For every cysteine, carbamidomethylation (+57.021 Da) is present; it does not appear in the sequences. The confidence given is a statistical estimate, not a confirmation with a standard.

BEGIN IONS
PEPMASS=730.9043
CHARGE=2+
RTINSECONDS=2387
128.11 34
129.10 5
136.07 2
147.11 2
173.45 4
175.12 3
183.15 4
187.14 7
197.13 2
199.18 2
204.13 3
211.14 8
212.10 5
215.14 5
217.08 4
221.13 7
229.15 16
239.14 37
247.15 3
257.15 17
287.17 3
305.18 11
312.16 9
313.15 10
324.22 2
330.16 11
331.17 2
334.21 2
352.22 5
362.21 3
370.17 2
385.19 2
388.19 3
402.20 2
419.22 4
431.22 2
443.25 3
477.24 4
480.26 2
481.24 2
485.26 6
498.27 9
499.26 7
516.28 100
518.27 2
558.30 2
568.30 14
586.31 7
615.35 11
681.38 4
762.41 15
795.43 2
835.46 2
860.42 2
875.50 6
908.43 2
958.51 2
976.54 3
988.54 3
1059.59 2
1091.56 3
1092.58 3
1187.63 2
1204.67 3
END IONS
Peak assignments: [(516.28, "y5"), (239.14, "b2-H2O"), (128.11, "a1"), (257.15, "b2"), (229.15, "a2"), (762.41, "y7"), (568.30, "b5-H2O"), (615.35, "y6"), (330.16, "int(TLD)"), (305.18, "y3"), (313.15, "int(PNT)"), (498.27, "y5-H2O"), (312.16, "int(TLD-H2O)"), (499.26, "y5-NH3"), (586.31, "b5"), (187.14, "int(TL-CO)"), (485.26, "b4"), (875.50, "y8"), (352.22, "b3-H2O"), (215.14, "int(TL)"), (212.10, "int(PN)"), (129.10, "y1-H2O"), (419.22, "y4"), (681.38, "b6-H2O"), (477.24, "int(DTIF)"), (217.08, "int(DT)"), (1091.56, "y10"), (362.21, "int(TIF)"), (976.54, "y9"), (1204.67, "y11"), (204.13, "y2"), (443.25, "int(LDTI)"), (287.17, "y3-H2O"), (247.15, "int(FV)"), (197.13, "int(VP)"), (147.11, "y1"), (402.20, "y4-NH3"), (480.26, "y9-NH3²⁺"), (370.17, "int(PNTG)"), (1187.63, "y11-NH3")]
Ranked matches:
* [+42.0106]-LTLDTIFVPNTGK (prob. 90%)
PTMs: acetylation on the N-terminus
Calculated monoisotopic mass: 1459.7922 Da
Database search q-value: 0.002
Observed mass: 1459.794 Da
Order not fixed by the main ion series: L1-T2

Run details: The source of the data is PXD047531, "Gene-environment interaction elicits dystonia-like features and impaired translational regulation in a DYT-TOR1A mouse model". The biological material was derived from Mus musculus. Sample conditions: material: cerebral cortex; treatment: naive (no nerve injury); fraction: 5. enzyme=trypsin. For these measurements the instrument was Orbitrap Fusion and fragmentation was done by HCD.